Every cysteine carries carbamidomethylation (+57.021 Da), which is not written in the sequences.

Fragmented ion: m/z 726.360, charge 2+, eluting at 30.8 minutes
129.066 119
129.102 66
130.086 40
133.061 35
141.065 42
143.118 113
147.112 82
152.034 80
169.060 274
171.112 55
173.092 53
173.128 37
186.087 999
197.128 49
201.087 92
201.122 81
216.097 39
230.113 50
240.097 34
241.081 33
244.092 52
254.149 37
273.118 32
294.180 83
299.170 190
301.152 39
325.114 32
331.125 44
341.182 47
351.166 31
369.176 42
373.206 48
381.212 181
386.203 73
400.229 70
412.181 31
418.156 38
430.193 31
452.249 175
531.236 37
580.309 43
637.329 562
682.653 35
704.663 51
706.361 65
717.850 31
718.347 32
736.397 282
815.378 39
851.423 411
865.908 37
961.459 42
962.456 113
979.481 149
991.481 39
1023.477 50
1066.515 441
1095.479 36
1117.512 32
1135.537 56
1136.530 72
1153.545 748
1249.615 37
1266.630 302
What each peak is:
- 147.11: y1 +K
- 294.18: y2 +F
- 381.21: y3 +S
- 452.25: y4 +A
- 580.31: y5 +Q
- 637.33: y6 +G
- 736.40: y7 +V
- 851.42: y8 +D
- 979.48: y9 +Q
- 1066.52: y10 +S
- 1153.55: y11 +S
- 1266.63: y12 +L
- 186.09: b2 +GQ
- 299.17: b3 +L
- 386.20: b4 +S
- 129.10: y1-18
- 130.09: y1-17
- 962.46: y9-17
- 1135.54: y11-18
- 169.06: b2-17
- 369.18: b4-17
- 717.85: parent-17^2
- 173.13: int LS-28
- 201.12: int LS
- 216.10: int SQ
- 244.09: int QD
- 331.13: int SQD
- 418.16: int SSQD
- 430.19: int SQDV
- 718.35: parent-17^2 iso1
Putative peptide: GQLSSQDVGQASFK [firm, 99%]
Modifications: none
Molecular formula: C61H98N18O23
Calculated mass: 1450.7052 Da
Share of listed intensity explained: 77%
Bond coverage: 12 of 13
Protein match: tRNA (adenine(37)-N6)-methyltransferase (TRMO, Q9BU70)
Location: 350-363
Protein's organism: Homo sapiens
Observed mass: 1450.705 Da
Residues whose order the peaks leave open: G1-Q2

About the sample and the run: This sample is of Homo sapiens origin. Peptide fragmentation: HCD.